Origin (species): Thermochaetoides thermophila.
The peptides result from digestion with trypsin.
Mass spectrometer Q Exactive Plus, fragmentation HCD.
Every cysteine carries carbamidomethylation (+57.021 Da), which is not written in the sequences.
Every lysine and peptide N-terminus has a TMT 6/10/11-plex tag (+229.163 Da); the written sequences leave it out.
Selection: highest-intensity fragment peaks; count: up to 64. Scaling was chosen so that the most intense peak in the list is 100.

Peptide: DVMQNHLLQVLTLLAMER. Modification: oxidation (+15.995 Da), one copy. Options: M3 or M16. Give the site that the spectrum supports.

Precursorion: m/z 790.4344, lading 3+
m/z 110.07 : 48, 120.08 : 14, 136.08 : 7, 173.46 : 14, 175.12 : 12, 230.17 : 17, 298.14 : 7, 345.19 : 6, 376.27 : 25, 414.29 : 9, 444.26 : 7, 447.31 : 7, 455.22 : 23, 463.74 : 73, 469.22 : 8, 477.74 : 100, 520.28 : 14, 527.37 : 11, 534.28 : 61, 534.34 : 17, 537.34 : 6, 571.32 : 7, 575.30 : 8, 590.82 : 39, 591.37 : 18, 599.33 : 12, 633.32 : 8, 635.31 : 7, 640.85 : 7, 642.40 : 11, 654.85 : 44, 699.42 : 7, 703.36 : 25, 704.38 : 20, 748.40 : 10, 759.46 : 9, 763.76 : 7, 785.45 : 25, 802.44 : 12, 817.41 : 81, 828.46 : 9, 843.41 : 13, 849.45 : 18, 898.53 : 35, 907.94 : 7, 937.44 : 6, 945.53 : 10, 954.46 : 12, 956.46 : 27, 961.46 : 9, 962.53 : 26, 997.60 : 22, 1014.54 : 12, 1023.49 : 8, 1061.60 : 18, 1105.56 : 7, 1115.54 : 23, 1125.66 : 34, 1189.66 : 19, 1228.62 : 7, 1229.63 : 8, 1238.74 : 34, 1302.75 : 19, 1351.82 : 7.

Compatible with b6++ at 477.74, b7++ at 534.28 and b5 at 817.41: M16. Not compatible: M3. The answer is M16, corresponding to DVMQNHLLQVLTLLAM[+15.9949]ER.

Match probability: 0.99
Fragment ions: 175.12 -> y1 | 635.31 -> y5 | 748.40 -> y6 | 849.45 -> y7 | 962.53 -> y8 | 1061.60 -> y9 | 1189.66 -> y10 | 1302.75 -> y11 | 345.19 -> b1 | 444.26 -> b2 | 575.30 -> b3 | 703.36 -> b4 | 817.41 -> b5 | 954.46 -> b6 | 477.74 -> b6++ | 534.28 -> b7++ | 590.82 -> b8++ | 654.85 -> b9++ | 704.38 -> b10++ | 571.32 -> y5-CH4SO | 785.45 -> y7-CH4SO | 898.53 -> y8-CH4SO | 997.60 -> y9-CH4SO | 1125.66 -> y10-CH4SO | 1238.74 -> y11-CH4SO | 1351.82 -> y12-CH4SO | 699.42 -> y12-H2O++ | 937.44 -> b6-NH3 | 469.22 -> b6-NH3++ | 802.44 -> b12-H2O++ | 110.07 -> Imm-H | 230.17 -> intact tag